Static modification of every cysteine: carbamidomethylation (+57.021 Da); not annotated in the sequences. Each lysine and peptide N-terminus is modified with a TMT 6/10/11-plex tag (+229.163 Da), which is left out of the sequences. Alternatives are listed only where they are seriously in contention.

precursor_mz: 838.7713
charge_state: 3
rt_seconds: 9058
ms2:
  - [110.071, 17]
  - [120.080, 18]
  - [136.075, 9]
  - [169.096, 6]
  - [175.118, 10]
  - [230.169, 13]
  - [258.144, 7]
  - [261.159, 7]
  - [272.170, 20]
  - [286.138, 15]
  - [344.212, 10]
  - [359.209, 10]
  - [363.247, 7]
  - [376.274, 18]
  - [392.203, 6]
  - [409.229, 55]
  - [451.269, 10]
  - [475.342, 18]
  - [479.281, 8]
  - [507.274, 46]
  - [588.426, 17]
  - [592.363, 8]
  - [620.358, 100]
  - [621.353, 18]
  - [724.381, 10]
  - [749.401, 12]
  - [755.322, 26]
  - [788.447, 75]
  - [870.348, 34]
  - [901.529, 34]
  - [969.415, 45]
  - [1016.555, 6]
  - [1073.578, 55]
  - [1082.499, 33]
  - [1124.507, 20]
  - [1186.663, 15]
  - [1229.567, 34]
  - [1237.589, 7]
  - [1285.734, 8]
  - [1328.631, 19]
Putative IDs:
* NYLPAIN[Deamidated]GIVFLVDCADHPR 99%
Mods: deamidation on N7 | Error: -0.8 ppm | Cleavages seen: 16 of 19 | Residues the ladder does not order: P4-A5, C15-D17
Peak identities: 110.071: imm H | 120.080: imm F | 136.075: imm Y | 169.096: internal-PA | 175.118: y1 | 230.169: intact tag | 261.159: internal-FL | 272.170: y2 | 286.138: internal-IN[Deamidated]G | 344.212: b1 | 392.203: y3-NH3 | 409.229: y3 | 479.281: a2 | 507.274: b2 | 592.363: a3 | 620.358: b3 | 621.353: b3 isotope | 755.322: y6 | 788.447: b5 | 870.348: y7 | 901.529: b6 | 969.415: y8 | 1016.555: b7 | 1073.578: b8 | 1082.499: y9 | 1186.663: b9 | 1229.567: y10 | 1285.734: b10 | 1328.631: y11

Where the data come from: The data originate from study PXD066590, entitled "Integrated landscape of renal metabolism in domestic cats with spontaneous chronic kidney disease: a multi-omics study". The sample derives from Felis catus. The sample: material: kidney cortex. Protein cleavage by trypsin. Instrument = Orbitrap Fusion Lumos.